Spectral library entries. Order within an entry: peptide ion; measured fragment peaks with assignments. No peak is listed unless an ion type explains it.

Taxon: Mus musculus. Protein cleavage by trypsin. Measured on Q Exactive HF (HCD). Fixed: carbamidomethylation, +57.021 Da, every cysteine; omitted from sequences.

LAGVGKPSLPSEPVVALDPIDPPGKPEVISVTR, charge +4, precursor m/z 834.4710
129.10,24% (int. GV-CO)
143.12,5% (int. VA-CO)
157.10,4% (int. GV)
157.13,12% (a2)
167.08,4% (int. PS-H2O)
169.13,19% (int. PV-CO)
171.11,8% (int. VA)
173.13,3% (int. SL-CO)
175.12,7% (y1)
183.15,8% (int. LP-CO)
185.09,6% (int. PS)
185.13,13% (b2)
186.12,10% (int. GK)
197.13,20% (int. PV)
201.12,5% (int. SL)
211.14,5% (int. LP)
213.09,4% (int. DP)
229.12,4% (int. LD)
242.15,11% (b3)
283.17,4% (int. GKP)
284.20,4% (int. VAL)
296.12,6% (int. PSE-H2O)
296.20,10% (int. PVV)
300.15,3% (int. ALD)
313.19,3% (int. KPS)
313.22,8% (a4)
314.13,6% (int. PSE)
326.17,20% (int. EPV)
341.22,5% (b4)
367.23,9% (int. PVVA)
380.23,11% (b5-H2O)
399.22,5% (int. VALD)
411.19,5% (int. PSEP)
441.20,7% (int. DPID)
526.33,4% (b6)
568.82,3% (b12^2+)
591.84,5% (y11^2+)
595.34,8% (int. PVVALD)
617.34,8% (b13^2+)
640.37,100% (y12^2+)
666.88,4% (b14^2+)
697.88,6% (y13^2+)
710.42,3% (b8)
802.95,35% (y15^2+)
823.50,16% (b9)
860.46,11% (y16^2+)
900.51,23% (y8)
917.01,7% (y17^2+)
952.52,12% (y18^2+)
1002.06,8% (y19^2+)
1100.12,5% (y21^2+)
1136.63,21% (b12)
1182.69,7% (y11)
1279.73,35% (y12)
1332.75,4% (b14)
1394.77,3% (y13)
1604.90,3% (y15)
P(correct): 99%

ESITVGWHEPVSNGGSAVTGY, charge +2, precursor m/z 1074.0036
131.08,20% (int. SA-CO)
136.08,74% (Y immonium)
143.12,14% (int. AV-CO)
159.08,66% (int. SA)
159.09,12% (W immonium)
171.11,14% (int. AV)
173.13,36% (int. SI-CO)
182.08,100% (y1)
183.11,13% (int. SI-H2O)
197.13,11% (int. PV)
199.07,25% (b2-H2O)
201.12,68% (int. SI)
202.08,13% (int. SN)
215.14,12% (int. IT)
217.08,31% (b2)
239.10,82% (y2)
240.13,15% (int. TVG-H2O)
258.14,13% (int. TVG)
267.11,12% (int. HE)
272.16,19% (int. AVT)
273.12,14% (int. GGSA)
284.16,30% (int. PVS)
312.15,48% (b3-H2O)
316.12,15% (int. SNGG)
330.16,21% (b3)
340.15,99% (y3)
413.20,81% (b4-H2O)
421.21,12% (y4-H2O)
431.21,31% (b4)
439.22,24% (y4)
463.23,11% (int. HEPV)
510.21,28% (int. GWHE)
512.27,42% (b5-H2O)
569.29,11% (b6-H2O)
710.32,19% (b13-NH3^2+)
738.35,11% (b14-H2O^2+)
810.37,34% (b16-H2O^2+)
819.38,13% (b16^2+)
845.90,11% (b17-H2O^2+)
846.39,20% (b17-NH3^2+)
892.43,15% (b8-H2O)
910.44,40% (b8)
1011.49,13% (a9)
1021.46,40% (b9-H2O)
1039.48,93% (b9)
1136.53,13% (b10)
1207.61,12% (a11)
1217.59,32% (b11-H2O)
1235.60,75% (b11)
1304.62,18% (b12-H2O)
1322.63,18% (b12)
1418.66,12% (b13-H2O)
1419.66,13% (b13-NH3)
1436.67,23% (b13)
1550.72,13% (b15)
1551.72,14% (b15 isotope)
1617.72,20% (y16)
1637.75,16% (b16)
1690.78,18% (b17-H2O)
1691.77,21% (b17-NH3)
1708.79,32% (b17)
1807.85,23% (b18)
P(correct): 99%

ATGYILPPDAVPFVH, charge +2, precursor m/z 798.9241
120.08,66% (F immonium)
136.08,100% (Y immonium)
145.10,16% (a2)
155.08,11% (b2-H2O)
156.08,37% (y1)
173.09,22% (b2)
212.10,19% (b3-H2O)
230.11,8% (b3)
255.14,12% (y2)
322.14,15% (int. TGY)
334.17,15% (int. GYI)
344.20,8% (int. VPF)
365.18,32% (a4)
381.17,10% (int. PPDA)
393.18,26% (b4)
435.22,10% (int. TGYI)
478.27,20% (a5)
480.24,41% (int. PPDAV)
488.25,11% (b5-H2O)
489.75,21% (y9^2+)
499.26,77% (y4)
506.26,18% (b5)
601.33,7% (b6-H2O)
795.44,7% (b8-H2O)
881.45,12% (y8)
978.50,82% (y9)
1091.59,13% (y10)
P(correct): 99%